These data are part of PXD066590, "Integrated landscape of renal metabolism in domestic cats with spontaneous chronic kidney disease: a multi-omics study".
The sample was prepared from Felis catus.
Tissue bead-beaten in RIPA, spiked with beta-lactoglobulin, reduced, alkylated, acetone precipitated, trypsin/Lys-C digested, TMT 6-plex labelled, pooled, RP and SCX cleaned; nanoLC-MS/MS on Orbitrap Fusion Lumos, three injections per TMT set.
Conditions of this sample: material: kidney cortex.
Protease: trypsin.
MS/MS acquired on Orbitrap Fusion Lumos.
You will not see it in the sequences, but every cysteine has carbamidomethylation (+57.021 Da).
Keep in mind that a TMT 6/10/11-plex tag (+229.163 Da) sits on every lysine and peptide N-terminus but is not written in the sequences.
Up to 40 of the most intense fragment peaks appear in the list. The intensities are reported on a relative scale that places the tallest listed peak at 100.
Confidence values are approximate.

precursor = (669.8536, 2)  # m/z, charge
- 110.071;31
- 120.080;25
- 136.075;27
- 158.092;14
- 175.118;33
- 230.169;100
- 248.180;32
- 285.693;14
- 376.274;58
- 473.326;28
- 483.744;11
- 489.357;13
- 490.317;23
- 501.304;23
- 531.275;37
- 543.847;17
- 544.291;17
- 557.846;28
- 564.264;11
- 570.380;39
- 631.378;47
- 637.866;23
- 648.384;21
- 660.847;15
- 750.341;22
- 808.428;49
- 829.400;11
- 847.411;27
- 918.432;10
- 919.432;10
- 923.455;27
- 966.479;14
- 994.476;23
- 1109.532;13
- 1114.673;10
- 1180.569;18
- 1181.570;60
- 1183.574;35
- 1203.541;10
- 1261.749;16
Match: WDQSTFLGR [0.99]
PTMs: only the fixed ones | Elemental formula: C58[13C]4H92N15[15N]O17 | Theoretical neutral mass: 1337.6931 Da | Mass error: -0.3 ppm | Share of listed intensity explained: 36% | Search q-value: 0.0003 | Source protein: Sidoreflexin (SFXN3, A0ABI7WZG2) | Species: Felis catus | Observed mass: 1337.693 Da
Labelled peaks: F immonium 120.080, y(1)-NH3 158.092, y(1) 175.118, whole tag 230.169, b(2) 531.275, precursor-H2O++ 660.847, y(7) 808.428, b(5)-H2O 829.400, b(5) 847.411, y(8) 923.455, a(6) 966.479, b(6) 994.476